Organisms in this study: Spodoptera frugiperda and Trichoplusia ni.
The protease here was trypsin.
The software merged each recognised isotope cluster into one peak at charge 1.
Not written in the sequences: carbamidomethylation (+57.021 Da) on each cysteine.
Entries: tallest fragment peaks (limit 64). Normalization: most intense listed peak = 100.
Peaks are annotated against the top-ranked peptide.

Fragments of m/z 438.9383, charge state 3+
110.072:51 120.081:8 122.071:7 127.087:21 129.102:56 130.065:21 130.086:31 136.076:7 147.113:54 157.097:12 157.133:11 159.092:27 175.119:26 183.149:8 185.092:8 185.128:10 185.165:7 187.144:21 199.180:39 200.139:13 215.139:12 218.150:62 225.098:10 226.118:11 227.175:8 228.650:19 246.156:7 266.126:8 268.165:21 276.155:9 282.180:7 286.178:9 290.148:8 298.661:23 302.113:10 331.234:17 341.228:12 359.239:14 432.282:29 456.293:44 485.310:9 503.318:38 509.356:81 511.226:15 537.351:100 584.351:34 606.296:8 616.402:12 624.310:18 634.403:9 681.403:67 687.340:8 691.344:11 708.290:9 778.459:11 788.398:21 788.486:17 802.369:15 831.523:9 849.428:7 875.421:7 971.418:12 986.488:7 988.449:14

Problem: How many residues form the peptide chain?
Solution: Peptide length = 13 residues.

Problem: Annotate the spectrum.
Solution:
  537.351 b5
  509.356 a5
  681.403 y7
  456.293 y4
  584.351 y6
  175.119 y1
  228.650 y4 2+
  359.239 y3
  341.228 b3
  778.459 y8
  226.118 int. PGA
  157.133 a2
  185.128 b2
  634.403 b6
  246.156 y2
  282.180 int. APL

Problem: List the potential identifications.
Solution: ALRPVPPGAPLAR
Estimated confidence: 0.99

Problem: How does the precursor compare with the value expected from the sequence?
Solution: Compared with the calculated m/z (438.9383), the error amounts to -0.1 ppm.

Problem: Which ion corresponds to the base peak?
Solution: m/z 537.351 corresponds to b5, i.e. the first 5 residues (ALRPV), charge 1+.

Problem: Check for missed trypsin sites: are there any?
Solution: None.